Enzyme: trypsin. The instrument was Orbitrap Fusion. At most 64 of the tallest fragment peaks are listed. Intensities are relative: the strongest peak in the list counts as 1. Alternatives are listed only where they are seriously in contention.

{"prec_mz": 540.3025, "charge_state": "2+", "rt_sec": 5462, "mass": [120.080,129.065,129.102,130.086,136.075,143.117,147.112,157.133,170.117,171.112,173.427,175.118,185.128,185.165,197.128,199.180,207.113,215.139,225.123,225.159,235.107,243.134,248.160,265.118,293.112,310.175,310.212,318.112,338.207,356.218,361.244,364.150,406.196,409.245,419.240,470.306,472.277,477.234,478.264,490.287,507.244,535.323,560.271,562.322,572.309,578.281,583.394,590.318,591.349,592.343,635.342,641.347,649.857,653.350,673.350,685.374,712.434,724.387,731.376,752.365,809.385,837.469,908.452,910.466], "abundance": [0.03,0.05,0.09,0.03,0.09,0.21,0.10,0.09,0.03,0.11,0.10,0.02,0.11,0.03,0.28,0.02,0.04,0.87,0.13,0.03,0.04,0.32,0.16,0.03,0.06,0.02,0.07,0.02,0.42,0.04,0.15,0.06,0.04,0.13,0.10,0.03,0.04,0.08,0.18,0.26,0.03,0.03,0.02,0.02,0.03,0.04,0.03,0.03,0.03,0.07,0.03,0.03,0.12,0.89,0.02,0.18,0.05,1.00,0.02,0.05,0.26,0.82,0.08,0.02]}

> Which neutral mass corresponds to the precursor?
1078.590 Da [(m/z − 1.00728) × 2].

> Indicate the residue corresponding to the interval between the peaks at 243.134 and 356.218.
Between the peaks lies a gap of 113.084, matching leucine or isoleucine (L/I), for which the residue mass is 113.084.

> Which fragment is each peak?
724.387 is y6; 653.350 is y5; 215.139 is a2; 837.469 is y7; 338.207 is b3-H2O; 243.134 is b2; 490.287 is y4; 248.160 is y2; 361.244 is y3; 409.245 is b4-H2O; 225.123 is b2-H2O; 185.128 is int LA; 419.240 is y7^2; 147.112 is y1; 157.133 is int LA-CO; 129.102 is y1-H2O; 136.075 is immonium Y; 477.234 is int LAYE; 293.112 is int YE; 364.150 is int AYE; 472.277 is y4-H2O; 406.196 is int YEL; 356.218 is b3; 235.107 is int AY; 207.113 is int AY-CO; 572.309 is b5-H2O; 590.318 is b5; 265.118 is int YE-CO; 635.342 is y5-H2O; 130.086 is y1-NH3; 507.244 is int YELT; 562.322 is a5

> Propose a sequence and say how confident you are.
EILAYELTK (prob. 99%)